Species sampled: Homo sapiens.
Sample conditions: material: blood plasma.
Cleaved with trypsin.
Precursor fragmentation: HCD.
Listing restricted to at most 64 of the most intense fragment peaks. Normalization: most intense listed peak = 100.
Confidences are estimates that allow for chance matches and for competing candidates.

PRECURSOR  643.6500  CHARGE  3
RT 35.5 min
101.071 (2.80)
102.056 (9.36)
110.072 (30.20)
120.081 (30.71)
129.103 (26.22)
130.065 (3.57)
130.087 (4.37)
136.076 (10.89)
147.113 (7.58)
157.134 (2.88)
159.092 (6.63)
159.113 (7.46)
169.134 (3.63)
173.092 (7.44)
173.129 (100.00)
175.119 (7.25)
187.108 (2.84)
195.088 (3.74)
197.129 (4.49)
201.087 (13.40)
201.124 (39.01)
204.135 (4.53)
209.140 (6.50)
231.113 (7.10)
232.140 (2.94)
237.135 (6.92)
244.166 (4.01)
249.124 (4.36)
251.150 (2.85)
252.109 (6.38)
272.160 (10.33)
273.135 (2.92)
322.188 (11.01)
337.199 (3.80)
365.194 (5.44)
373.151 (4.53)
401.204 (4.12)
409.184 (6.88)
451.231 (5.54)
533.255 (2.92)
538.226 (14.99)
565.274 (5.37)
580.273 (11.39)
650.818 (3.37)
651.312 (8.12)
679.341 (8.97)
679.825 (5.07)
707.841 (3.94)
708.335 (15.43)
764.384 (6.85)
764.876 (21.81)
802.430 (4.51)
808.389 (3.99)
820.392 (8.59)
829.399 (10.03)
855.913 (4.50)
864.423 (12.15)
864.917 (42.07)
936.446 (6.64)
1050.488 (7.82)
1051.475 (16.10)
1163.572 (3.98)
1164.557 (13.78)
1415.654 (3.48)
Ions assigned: y1 (175.119), y2 (322.188), y3 (451.231), y4 (580.273), y5 (679.341), y6 (808.389), y7 (936.446), y8 (1051.475), y9 (1164.557), y10++ (651.312), y11++ (679.825), y12 (1415.654), y12++ (708.335), y13++ (764.876), y14++ (829.399), y15++ (864.917), b2 (201.124), b3 (272.160), b4 (401.204), y14-H2O++ (820.392), y15-H2O++ (855.913), a2 (173.129), a3 (244.166), int(AE-CO) (173.092), int(GH) (195.088), int(AE) (201.087), int(HL) (251.150), int(GGH) (252.109), int(LGGH) (365.194), immonium Q (101.071), immonium E (102.056), immonium H (110.072), immonium F (120.081)
Proposed peptide: SLAELGGHLDQQ(deam)VEEFR (90%); else SLAELGGHLDQ(deam)QVEEFR (10%)
Mods: deamidation on Q12
Calculated monoisotopic mass: 1927.9276 Da
Bonds covered: 15 of 16
Protein match: Apolipoprotein A-IV (APOA4, P06727)
Protein's organism: Homo sapiens
Precursor neutral mass: 1927.928 Da